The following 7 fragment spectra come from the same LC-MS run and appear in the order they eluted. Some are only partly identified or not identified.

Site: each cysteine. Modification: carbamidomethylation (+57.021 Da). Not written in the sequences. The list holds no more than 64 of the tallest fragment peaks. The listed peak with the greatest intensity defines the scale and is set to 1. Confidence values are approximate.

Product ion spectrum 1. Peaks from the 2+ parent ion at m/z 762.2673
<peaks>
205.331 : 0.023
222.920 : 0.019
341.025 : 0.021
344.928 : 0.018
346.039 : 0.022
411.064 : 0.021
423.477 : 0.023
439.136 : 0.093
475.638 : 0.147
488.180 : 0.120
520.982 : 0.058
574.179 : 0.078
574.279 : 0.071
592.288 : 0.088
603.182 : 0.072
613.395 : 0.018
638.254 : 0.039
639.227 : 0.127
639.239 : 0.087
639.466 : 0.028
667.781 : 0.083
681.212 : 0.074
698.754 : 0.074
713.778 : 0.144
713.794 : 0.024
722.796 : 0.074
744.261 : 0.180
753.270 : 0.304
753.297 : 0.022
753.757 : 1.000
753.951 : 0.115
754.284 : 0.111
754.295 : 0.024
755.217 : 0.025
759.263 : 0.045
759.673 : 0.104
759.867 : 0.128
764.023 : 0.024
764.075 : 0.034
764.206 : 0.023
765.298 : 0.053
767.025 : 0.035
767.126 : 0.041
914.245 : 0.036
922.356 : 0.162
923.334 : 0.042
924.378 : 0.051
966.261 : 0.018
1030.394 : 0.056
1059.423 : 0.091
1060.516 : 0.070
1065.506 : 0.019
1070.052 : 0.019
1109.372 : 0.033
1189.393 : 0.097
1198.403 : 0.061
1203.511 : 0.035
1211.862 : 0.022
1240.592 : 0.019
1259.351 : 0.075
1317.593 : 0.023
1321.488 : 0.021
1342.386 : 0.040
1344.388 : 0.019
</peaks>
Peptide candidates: {"CSGCHSY[Phospho]QESTK": 0.60, "CSGCHSYQES[Phospho]TK": 0.10, "CSGCHSYQEST[Phospho]K": 0.10}
Localization is not certain.
Precursor neutral mass: 1522.520 Da
Fragment ions (best match):
<peaks>
205.331 : 0.023 (none)
222.920 : 0.019 (none)
341.025 : 0.021 (none)
344.928 : 0.018 (none)
346.039 : 0.022 (none)
411.064 : 0.021 (none)
423.477 : 0.023 (none)
439.136 : 0.093 (none)
475.638 : 0.147 (none)
488.180 : 0.120 (none)
520.982 : 0.058 (none)
574.179 : 0.078 (none)
574.279 : 0.071 (y5-H2O)
592.288 : 0.088 (y5)
603.182 : 0.072 (none)
613.395 : 0.018 (none)
638.254 : 0.039 (none)
639.227 : 0.127 (none)
639.239 : 0.087 (none)
639.466 : 0.028 (none)
667.781 : 0.083 (none)
681.212 : 0.074 (none)
698.754 : 0.074 (none)
713.778 : 0.144 (none)
713.794 : 0.024 (none)
722.796 : 0.074 (none)
744.261 : 0.180 (none)
753.270 : 0.304 (precursor-H2O²⁺)
753.297 : 0.022 (none)
753.757 : 1.000 (precursor-NH3²⁺)
753.951 : 0.115 (none)
754.284 : 0.111 (none)
754.295 : 0.024 (none)
755.217 : 0.025 (none)
759.263 : 0.045 (none)
759.673 : 0.104 (none)
759.867 : 0.128 (none)
764.023 : 0.024 (none)
764.075 : 0.034 (none)
764.206 : 0.023 (none)
765.298 : 0.053 (none)
767.025 : 0.035 (none)
767.126 : 0.041 (none)
914.245 : 0.036 (b7-H2O)
922.356 : 0.162 (y7)
923.334 : 0.042 (none)
924.378 : 0.051 (none)
966.261 : 0.018 (none)
1030.394 : 0.056 (none)
1059.423 : 0.091 (y8)
1060.516 : 0.070 (none)
1065.506 : 0.019 (none)
1070.052 : 0.019 (none)
1109.372 : 0.033 (none)
1189.393 : 0.097 (none)
1198.403 : 0.061 (none)
1203.511 : 0.035 (none)
1211.862 : 0.022 (none)
1240.592 : 0.019 (none)
1259.351 : 0.075 (b10-NH3)
1317.593 : 0.023 (none)
1321.488 : 0.021 (none)
1342.386 : 0.040 (none)
1344.388 : 0.019 (none)
</peaks>

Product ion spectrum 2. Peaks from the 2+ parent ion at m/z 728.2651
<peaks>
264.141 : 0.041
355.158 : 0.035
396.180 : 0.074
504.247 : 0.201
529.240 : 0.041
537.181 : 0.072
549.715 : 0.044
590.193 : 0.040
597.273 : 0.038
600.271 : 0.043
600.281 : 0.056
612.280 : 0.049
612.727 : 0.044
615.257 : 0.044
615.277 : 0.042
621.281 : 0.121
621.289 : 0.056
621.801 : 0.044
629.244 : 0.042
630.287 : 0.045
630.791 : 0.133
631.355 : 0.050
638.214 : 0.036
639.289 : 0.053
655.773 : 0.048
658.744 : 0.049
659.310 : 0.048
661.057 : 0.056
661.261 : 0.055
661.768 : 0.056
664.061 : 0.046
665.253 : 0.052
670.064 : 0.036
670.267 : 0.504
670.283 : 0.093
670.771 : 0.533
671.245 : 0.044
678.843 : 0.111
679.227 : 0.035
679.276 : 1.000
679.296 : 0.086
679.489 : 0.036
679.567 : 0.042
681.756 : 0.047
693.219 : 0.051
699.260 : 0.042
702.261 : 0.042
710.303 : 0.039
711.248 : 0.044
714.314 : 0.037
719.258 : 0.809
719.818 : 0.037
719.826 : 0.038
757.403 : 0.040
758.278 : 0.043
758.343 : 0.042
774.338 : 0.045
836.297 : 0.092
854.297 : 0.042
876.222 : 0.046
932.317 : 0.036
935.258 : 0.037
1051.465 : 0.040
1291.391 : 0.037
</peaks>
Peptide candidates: {"ERSSS[Phospho]ASS[Phospho]PEMK": 0.35, "ERS[Phospho]SSASS[Phospho]PEMK": 0.25, "ERSS[Phospho]SASS[Phospho]PEMK": 0.20, "anything else": 0.20}
Localization is not certain.
Precursor neutral mass: 1454.516 Da
Fragment ions (best match):
<peaks>
264.141 : 0.041 (none)
355.158 : 0.035 (none)
396.180 : 0.074 (none)
504.247 : 0.201 (y4)
529.240 : 0.041 (b5-H3PO4)
537.181 : 0.072 (none)
549.715 : 0.044 (none)
590.193 : 0.040 (none)
597.273 : 0.038 (none)
600.271 : 0.043 (b6-H3PO4)
600.281 : 0.056 (none)
612.280 : 0.049 (none)
612.727 : 0.044 (none)
615.257 : 0.044 (none)
615.277 : 0.042 (none)
621.281 : 0.121 (none)
621.289 : 0.056 (none)
621.801 : 0.044 (none)
629.244 : 0.042 (none)
630.287 : 0.045 (none)
630.791 : 0.133 (none)
631.355 : 0.050 (none)
638.214 : 0.036 (none)
639.289 : 0.053 (none)
655.773 : 0.048 (none)
658.744 : 0.049 (none)
659.310 : 0.048 (none)
661.057 : 0.056 (none)
661.261 : 0.055 (none)
661.768 : 0.056 (none)
664.061 : 0.046 (none)
665.253 : 0.052 (none)
670.064 : 0.036 (none)
670.267 : 0.504 (none)
670.283 : 0.093 (none)
670.771 : 0.533 (none)
671.245 : 0.044 (y5)
678.843 : 0.111 (none)
679.227 : 0.035 (none)
679.276 : 1.000 (precursor-H3PO4²⁺)
679.296 : 0.086 (none)
679.489 : 0.036 (none)
679.567 : 0.042 (none)
681.756 : 0.047 (none)
693.219 : 0.051 (none)
699.260 : 0.042 (none)
702.261 : 0.042 (none)
710.303 : 0.039 (none)
711.248 : 0.044 (none)
714.314 : 0.037 (none)
719.258 : 0.809 (precursor-H2O²⁺)
719.818 : 0.037 (none)
719.826 : 0.038 (none)
757.403 : 0.040 (none)
758.278 : 0.043 (y6)
758.343 : 0.042 (none)
774.338 : 0.045 (none)
836.297 : 0.092 (none)
854.297 : 0.042 (b8-H3PO4)
876.222 : 0.046 (none)
932.317 : 0.036 (none)
935.258 : 0.037 (b8-NH3)
1051.465 : 0.040 (none)
1291.391 : 0.037 (b11-H2O)
</peaks>

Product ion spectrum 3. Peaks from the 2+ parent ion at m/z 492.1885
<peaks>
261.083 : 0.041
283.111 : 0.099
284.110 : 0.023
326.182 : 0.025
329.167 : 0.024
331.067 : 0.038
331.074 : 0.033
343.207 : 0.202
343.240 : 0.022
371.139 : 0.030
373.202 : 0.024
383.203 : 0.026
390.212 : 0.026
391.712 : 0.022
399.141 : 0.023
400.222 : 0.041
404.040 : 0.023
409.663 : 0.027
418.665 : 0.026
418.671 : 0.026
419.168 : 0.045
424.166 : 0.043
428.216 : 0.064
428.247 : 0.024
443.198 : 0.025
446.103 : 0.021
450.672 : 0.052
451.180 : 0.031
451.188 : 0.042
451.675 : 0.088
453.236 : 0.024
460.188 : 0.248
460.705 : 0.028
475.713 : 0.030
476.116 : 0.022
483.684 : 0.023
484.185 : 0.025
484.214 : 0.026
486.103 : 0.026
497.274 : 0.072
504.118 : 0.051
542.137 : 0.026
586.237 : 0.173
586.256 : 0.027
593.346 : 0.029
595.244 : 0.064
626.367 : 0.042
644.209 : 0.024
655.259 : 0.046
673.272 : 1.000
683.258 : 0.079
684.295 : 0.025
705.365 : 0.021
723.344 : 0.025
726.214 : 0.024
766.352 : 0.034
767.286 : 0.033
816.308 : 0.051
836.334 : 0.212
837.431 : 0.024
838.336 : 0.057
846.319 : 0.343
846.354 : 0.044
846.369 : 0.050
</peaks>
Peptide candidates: {"M[Oxidation]YSY[Phospho]PAR": 0.99}
PTMs: oxidation on M1 and phosphorylation on Y4
Precursor neutral mass: 982.362 Da
Residues the ladder does not order: P5-R7
Fragment ions:
<peaks>
261.083 : 0.041 (none)
283.111 : 0.099 (a2)
284.110 : 0.023 (none)
326.182 : 0.025 (y3-NH3)
329.167 : 0.024 (none)
331.067 : 0.038 (SY[Phospho] internal)
331.074 : 0.033 (none)
343.207 : 0.202 (y3)
343.240 : 0.022 (none)
371.139 : 0.030 (none)
373.202 : 0.024 (none)
383.203 : 0.026 (none)
390.212 : 0.026 (none)
391.712 : 0.022 (none)
399.141 : 0.023 (none)
400.222 : 0.041 (none)
404.040 : 0.023 (none)
409.663 : 0.027 (y6-H2O²⁺)
418.665 : 0.026 (none)
418.671 : 0.026 (y6²⁺)
419.168 : 0.045 (none)
424.166 : 0.043 (none)
428.216 : 0.064 (none)
428.247 : 0.024 (none)
443.198 : 0.025 (precursor-H3PO4²⁺)
446.103 : 0.021 (none)
450.672 : 0.052 (none)
451.180 : 0.031 (none)
451.188 : 0.042 (none)
451.675 : 0.088 (none)
453.236 : 0.024 (none)
460.188 : 0.248 (precursor-CH4SO²⁺)
460.705 : 0.028 (none)
475.713 : 0.030 (none)
476.116 : 0.022 (none)
483.684 : 0.023 (none)
484.185 : 0.025 (none)
484.214 : 0.026 (none)
486.103 : 0.026 (none)
497.274 : 0.072 (none)
504.118 : 0.051 (none)
542.137 : 0.026 (none)
586.237 : 0.173 (y4)
586.256 : 0.027 (none)
593.346 : 0.029 (none)
595.244 : 0.064 (none)
626.367 : 0.042 (none)
644.209 : 0.024 (none)
655.259 : 0.046 (y5-H2O)
673.272 : 1.000 (y5)
683.258 : 0.079 (none)
684.295 : 0.025 (none)
705.365 : 0.021 (none)
723.344 : 0.025 (none)
726.214 : 0.024 (none)
766.352 : 0.034 (none)
767.286 : 0.033 (none)
816.308 : 0.051 (none)
836.334 : 0.212 (y6)
837.431 : 0.024 (none)
838.336 : 0.057 (none)
846.319 : 0.343 (none)
846.354 : 0.044 (none)
846.369 : 0.050 (none)
</peaks>

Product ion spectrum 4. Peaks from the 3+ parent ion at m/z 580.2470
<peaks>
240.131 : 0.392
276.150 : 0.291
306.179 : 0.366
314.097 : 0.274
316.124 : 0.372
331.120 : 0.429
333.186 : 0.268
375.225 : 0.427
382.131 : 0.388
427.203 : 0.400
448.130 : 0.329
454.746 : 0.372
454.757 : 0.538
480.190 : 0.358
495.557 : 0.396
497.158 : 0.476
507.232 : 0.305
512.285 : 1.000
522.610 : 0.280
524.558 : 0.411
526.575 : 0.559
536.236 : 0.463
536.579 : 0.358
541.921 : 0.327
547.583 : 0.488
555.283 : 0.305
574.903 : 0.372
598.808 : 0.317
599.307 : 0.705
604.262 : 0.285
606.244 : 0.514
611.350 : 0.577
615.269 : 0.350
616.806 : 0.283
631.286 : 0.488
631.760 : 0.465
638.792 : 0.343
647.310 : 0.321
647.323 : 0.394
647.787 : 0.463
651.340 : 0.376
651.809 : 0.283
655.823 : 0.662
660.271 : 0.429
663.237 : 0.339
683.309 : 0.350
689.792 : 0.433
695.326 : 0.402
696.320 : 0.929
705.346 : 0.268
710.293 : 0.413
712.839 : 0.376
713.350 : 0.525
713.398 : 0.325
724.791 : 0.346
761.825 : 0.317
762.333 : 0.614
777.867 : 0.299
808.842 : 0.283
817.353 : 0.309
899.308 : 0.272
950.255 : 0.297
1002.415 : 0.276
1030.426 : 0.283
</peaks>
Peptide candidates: {"SENNSSNS[Phospho]DIVHVEK": 0.80, "SENNSS[Phospho]NSDIVHVEK": 0.20}
Localization is not certain.
Precursor neutral mass: 1737.719 Da
Fragment ions (best match):
<peaks>
240.131 : 0.392 (none)
276.150 : 0.291 (y2)
306.179 : 0.366 (y5²⁺)
314.097 : 0.274 (b3-NH3)
316.124 : 0.372 (NNS internal)
331.120 : 0.429 (b3)
333.186 : 0.268 (none)
375.225 : 0.427 (y3)
382.131 : 0.388 (none)
427.203 : 0.400 (none)
448.130 : 0.329 (none)
454.746 : 0.372 (y8-H3PO4²⁺)
454.757 : 0.538 (none)
480.190 : 0.358 (none)
495.557 : 0.396 (none)
497.158 : 0.476 (none)
507.232 : 0.305 (none)
512.285 : 1.000 (y4)
522.610 : 0.280 (none)
524.558 : 0.411 (none)
526.575 : 0.559 (none)
536.236 : 0.463 (none)
536.579 : 0.358 (none)
541.921 : 0.327 (none)
547.583 : 0.488 (precursor-H3PO4³⁺)
555.283 : 0.305 (y10-H3PO4²⁺)
574.903 : 0.372 (none)
598.808 : 0.317 (y11-H3PO4²⁺)
599.307 : 0.705 (none)
604.262 : 0.285 (y10²⁺)
606.244 : 0.514 (none)
611.350 : 0.577 (y5)
615.269 : 0.350 (none)
616.806 : 0.283 (none)
631.286 : 0.488 (none)
631.760 : 0.465 (none)
638.792 : 0.343 (y11-H2O²⁺)
647.310 : 0.321 (none)
647.323 : 0.394 (none)
647.787 : 0.463 (y11²⁺)
651.340 : 0.376 (none)
651.809 : 0.283 (none)
655.823 : 0.662 (y12-H3PO4²⁺)
660.271 : 0.429 (none)
663.237 : 0.339 (none)
683.309 : 0.350 (b13-H3PO4²⁺)
689.792 : 0.433 (none)
695.326 : 0.402 (none)
696.320 : 0.929 (none)
705.346 : 0.268 (none)
710.293 : 0.413 (none)
712.839 : 0.376 (y13-H3PO4²⁺)
713.350 : 0.525 (none)
713.398 : 0.325 (none)
724.791 : 0.346 (none)
761.825 : 0.317 (y13²⁺)
762.333 : 0.614 (none)
777.867 : 0.299 (none)
808.842 : 0.283 (none)
817.353 : 0.309 (y14-H2O²⁺)
899.308 : 0.272 (none)
950.255 : 0.297 (none)
1002.415 : 0.276 (none)
1030.426 : 0.283 (b10-H3PO4)
</peaks>

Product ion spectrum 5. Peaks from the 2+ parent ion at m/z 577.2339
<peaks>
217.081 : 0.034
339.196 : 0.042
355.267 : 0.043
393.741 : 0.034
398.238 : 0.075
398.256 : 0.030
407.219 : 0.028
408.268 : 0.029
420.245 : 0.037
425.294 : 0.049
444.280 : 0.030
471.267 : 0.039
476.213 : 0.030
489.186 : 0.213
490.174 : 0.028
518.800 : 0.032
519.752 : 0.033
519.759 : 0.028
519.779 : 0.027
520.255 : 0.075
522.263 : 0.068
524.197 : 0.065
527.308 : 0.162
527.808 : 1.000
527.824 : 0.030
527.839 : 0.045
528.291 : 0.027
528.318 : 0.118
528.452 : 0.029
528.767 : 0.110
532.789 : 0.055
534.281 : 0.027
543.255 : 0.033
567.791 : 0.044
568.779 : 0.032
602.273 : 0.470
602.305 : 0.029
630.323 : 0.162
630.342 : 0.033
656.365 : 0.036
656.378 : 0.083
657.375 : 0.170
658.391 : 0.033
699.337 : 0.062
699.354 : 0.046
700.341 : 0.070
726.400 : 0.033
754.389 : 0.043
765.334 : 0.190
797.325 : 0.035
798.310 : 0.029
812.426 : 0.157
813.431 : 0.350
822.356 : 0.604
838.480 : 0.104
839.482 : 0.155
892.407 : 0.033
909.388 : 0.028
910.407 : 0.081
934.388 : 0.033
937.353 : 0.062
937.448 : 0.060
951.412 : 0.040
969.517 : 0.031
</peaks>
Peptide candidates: {"DSEGYIY[Phospho]AR": 0.99}
PTMs: phosphorylation on Y7
Precursor neutral mass: 1152.453 Da
Residues the ladder does not order: D1-E3, Y7-R9
Fragment ions:
<peaks>
217.081 : 0.034 (none)
339.196 : 0.042 (none)
355.267 : 0.043 (none)
393.741 : 0.034 (none)
398.238 : 0.075 (none)
398.256 : 0.030 (none)
407.219 : 0.028 (none)
408.268 : 0.029 (none)
420.245 : 0.037 (none)
425.294 : 0.049 (none)
444.280 : 0.030 (none)
471.267 : 0.039 (none)
476.213 : 0.030 (none)
489.186 : 0.213 (y3)
490.174 : 0.028 (none)
518.800 : 0.032 (none)
519.752 : 0.033 (none)
519.759 : 0.028 (none)
519.779 : 0.027 (none)
520.255 : 0.075 (none)
522.263 : 0.068 (none)
524.197 : 0.065 (none)
527.308 : 0.162 (none)
527.808 : 1.000 (none)
527.824 : 0.030 (none)
527.839 : 0.045 (none)
528.291 : 0.027 (none)
528.318 : 0.118 (none)
528.452 : 0.029 (none)
528.767 : 0.110 (none)
532.789 : 0.055 (none)
534.281 : 0.027 (none)
543.255 : 0.033 (none)
567.791 : 0.044 (none)
568.779 : 0.032 (none)
602.273 : 0.470 (y4)
602.305 : 0.029 (none)
630.323 : 0.162 (none)
630.342 : 0.033 (none)
656.365 : 0.036 (none)
656.378 : 0.083 (none)
657.375 : 0.170 (none)
658.391 : 0.033 (none)
699.337 : 0.062 (none)
699.354 : 0.046 (none)
700.341 : 0.070 (none)
726.400 : 0.033 (none)
754.389 : 0.043 (none)
765.334 : 0.190 (y5)
797.325 : 0.035 (none)
798.310 : 0.029 (none)
812.426 : 0.157 (none)
813.431 : 0.350 (none)
822.356 : 0.604 (y6)
838.480 : 0.104 (none)
839.482 : 0.155 (none)
892.407 : 0.033 (none)
909.388 : 0.028 (none)
910.407 : 0.081 (none)
934.388 : 0.033 (none)
937.353 : 0.062 (none)
937.448 : 0.060 (none)
951.412 : 0.040 (none)
969.517 : 0.031 (none)
</peaks>

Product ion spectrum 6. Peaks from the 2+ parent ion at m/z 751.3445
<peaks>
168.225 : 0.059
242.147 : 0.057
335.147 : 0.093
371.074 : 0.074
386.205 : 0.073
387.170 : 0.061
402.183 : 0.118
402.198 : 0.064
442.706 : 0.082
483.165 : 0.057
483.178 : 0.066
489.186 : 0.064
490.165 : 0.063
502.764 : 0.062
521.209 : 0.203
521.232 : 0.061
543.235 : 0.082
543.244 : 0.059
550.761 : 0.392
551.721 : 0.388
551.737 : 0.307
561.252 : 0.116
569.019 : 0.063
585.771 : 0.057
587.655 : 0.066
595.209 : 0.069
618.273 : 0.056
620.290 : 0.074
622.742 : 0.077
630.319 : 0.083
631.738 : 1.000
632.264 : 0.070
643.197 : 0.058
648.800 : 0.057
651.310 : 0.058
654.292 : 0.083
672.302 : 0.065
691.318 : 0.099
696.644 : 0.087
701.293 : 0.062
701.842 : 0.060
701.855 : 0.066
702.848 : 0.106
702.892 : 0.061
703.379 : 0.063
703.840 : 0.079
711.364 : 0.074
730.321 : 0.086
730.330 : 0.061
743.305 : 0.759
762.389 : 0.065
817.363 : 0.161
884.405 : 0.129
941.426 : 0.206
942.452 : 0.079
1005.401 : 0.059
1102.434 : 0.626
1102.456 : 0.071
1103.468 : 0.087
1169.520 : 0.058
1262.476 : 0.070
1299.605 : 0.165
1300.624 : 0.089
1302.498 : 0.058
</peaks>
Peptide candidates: {"SASSVEGPGGALY[Phospho]AR": 0.90}
PTMs: phosphorylation on Y13
Precursor neutral mass: 1500.674 Da
Residues the ladder does not order: S1-A2, S3-E6, P8-G9, G10-L12, Y13-R15
Fragment ions:
<peaks>
168.225 : 0.059 (none)
242.147 : 0.057 (none)
335.147 : 0.093 (none)
371.074 : 0.074 (none)
386.205 : 0.073 (none)
387.170 : 0.061 (none)
402.183 : 0.118 (none)
402.198 : 0.064 (none)
442.706 : 0.082 (y8²⁺)
483.165 : 0.057 (none)
483.178 : 0.066 (none)
489.186 : 0.064 (y3)
490.165 : 0.063 (none)
502.764 : 0.062 (none)
521.209 : 0.203 (none)
521.232 : 0.061 (none)
543.235 : 0.082 (none)
543.244 : 0.059 (b6-H2O)
550.761 : 0.392 (none)
551.721 : 0.388 (none)
551.737 : 0.307 (none)
561.252 : 0.116 (b6)
569.019 : 0.063 (none)
585.771 : 0.057 (none)
587.655 : 0.066 (none)
595.209 : 0.069 (none)
618.273 : 0.056 (b7)
620.290 : 0.074 (none)
622.742 : 0.077 (none)
630.319 : 0.083 (none)
631.738 : 1.000 (none)
632.264 : 0.070 (none)
643.197 : 0.058 (none)
648.800 : 0.057 (none)
651.310 : 0.058 (none)
654.292 : 0.083 (none)
672.302 : 0.065 (y13²⁺)
691.318 : 0.099 (none)
696.644 : 0.087 (none)
701.293 : 0.062 (none)
701.842 : 0.060 (none)
701.855 : 0.066 (none)
702.848 : 0.106 (none)
702.892 : 0.061 (none)
703.379 : 0.063 (none)
703.840 : 0.079 (none)
711.364 : 0.074 (none)
730.321 : 0.086 (none)
730.330 : 0.061 (y6)
743.305 : 0.759 (none)
762.389 : 0.065 (none)
817.363 : 0.161 (none)
884.405 : 0.129 (y8)
941.426 : 0.206 (y9)
942.452 : 0.079 (none)
1005.401 : 0.059 (none)
1102.434 : 0.626 (none)
1102.456 : 0.071 (none)
1103.468 : 0.087 (none)
1169.520 : 0.058 (none)
1262.476 : 0.070 (none)
1299.605 : 0.165 (none)
1300.624 : 0.089 (none)
1302.498 : 0.058 (none)
</peaks>

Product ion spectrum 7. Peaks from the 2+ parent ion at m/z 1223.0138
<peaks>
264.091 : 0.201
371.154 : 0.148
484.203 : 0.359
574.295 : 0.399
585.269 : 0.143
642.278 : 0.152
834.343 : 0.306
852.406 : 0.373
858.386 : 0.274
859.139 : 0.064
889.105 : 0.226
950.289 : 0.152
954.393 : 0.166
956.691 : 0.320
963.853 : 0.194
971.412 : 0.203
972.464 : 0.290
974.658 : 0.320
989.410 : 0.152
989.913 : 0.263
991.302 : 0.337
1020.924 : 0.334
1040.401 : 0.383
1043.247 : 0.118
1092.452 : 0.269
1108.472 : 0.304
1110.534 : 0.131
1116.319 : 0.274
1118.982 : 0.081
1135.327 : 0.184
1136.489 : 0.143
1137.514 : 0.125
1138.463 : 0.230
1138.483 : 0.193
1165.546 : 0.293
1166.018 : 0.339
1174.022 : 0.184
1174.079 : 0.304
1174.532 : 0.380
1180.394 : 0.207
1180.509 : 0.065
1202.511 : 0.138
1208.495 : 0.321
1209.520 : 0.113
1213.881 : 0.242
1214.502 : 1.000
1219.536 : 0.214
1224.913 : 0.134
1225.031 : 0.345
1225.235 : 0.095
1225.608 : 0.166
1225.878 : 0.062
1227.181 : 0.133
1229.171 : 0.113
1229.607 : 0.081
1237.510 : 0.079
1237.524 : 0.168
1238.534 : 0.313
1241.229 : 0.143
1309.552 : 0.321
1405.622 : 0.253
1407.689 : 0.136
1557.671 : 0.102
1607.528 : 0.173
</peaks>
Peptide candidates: {"ETSSPGTDDVFTPAPSDS[Phospho]PSSQR": 0.80, "ETSSPGTDDVFTPAPS[Phospho]DSPSSQR": 0.10}
Localization is not certain.
Precursor neutral mass: 2444.013 Da
Fragment ions (best match):
<peaks>
264.091 : 0.201 (none)
371.154 : 0.148 (PGTD internal)
484.203 : 0.359 (b5-H2O)
574.295 : 0.399 (y5)
585.269 : 0.143 (none)
642.278 : 0.152 (b7-H2O)
834.343 : 0.306 (none)
852.406 : 0.373 (none)
858.386 : 0.274 (none)
859.139 : 0.064 (none)
889.105 : 0.226 (none)
950.289 : 0.152 (none)
954.393 : 0.166 (none)
956.691 : 0.320 (none)
963.853 : 0.194 (none)
971.412 : 0.203 (b10-H2O)
972.464 : 0.290 (none)
974.658 : 0.320 (none)
989.410 : 0.152 (b10)
989.913 : 0.263 (none)
991.302 : 0.337 (none)
1020.924 : 0.334 (y19²⁺)
1040.401 : 0.383 (y9)
1043.247 : 0.118 (none)
1092.452 : 0.269 (none)
1108.472 : 0.304 (none)
1110.534 : 0.131 (y11-H3PO4)
1116.319 : 0.274 (none)
1118.982 : 0.081 (none)
1135.327 : 0.184 (none)
1136.489 : 0.143 (b11)
1137.514 : 0.125 (none)
1138.463 : 0.230 (none)
1138.483 : 0.193 (none)
1165.546 : 0.293 (none)
1166.018 : 0.339 (none)
1174.022 : 0.184 (precursor-H3PO4²⁺)
1174.079 : 0.304 (none)
1174.532 : 0.380 (precursor-H3PO4²⁺ M+1)
1180.394 : 0.207 (none)
1180.509 : 0.065 (none)
1202.511 : 0.138 (none)
1208.495 : 0.321 (y11)
1209.520 : 0.113 (none)
1213.881 : 0.242 (none)
1214.502 : 1.000 (precursor-NH3²⁺)
1219.536 : 0.214 (b12-H2O)
1224.913 : 0.134 (none)
1225.031 : 0.345 (none)
1225.235 : 0.095 (none)
1225.608 : 0.166 (none)
1225.878 : 0.062 (none)
1227.181 : 0.133 (none)
1229.171 : 0.113 (none)
1229.607 : 0.081 (none)
1237.510 : 0.079 (none)
1237.524 : 0.168 (b12)
1238.534 : 0.313 (none)
1241.229 : 0.143 (none)
1309.552 : 0.321 (y12)
1405.622 : 0.253 (b14)
1407.689 : 0.136 (none)
1557.671 : 0.102 (none)
1607.528 : 0.173 (none)
</peaks>

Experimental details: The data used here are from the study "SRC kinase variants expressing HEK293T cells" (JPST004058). The biological material was derived from Homo sapiens. Recorded for this sample: strain: HEK293T; material: cell lysate; extract: TiO2 phosphopeptide enrichment. Proteolysis was carried out with trypsin.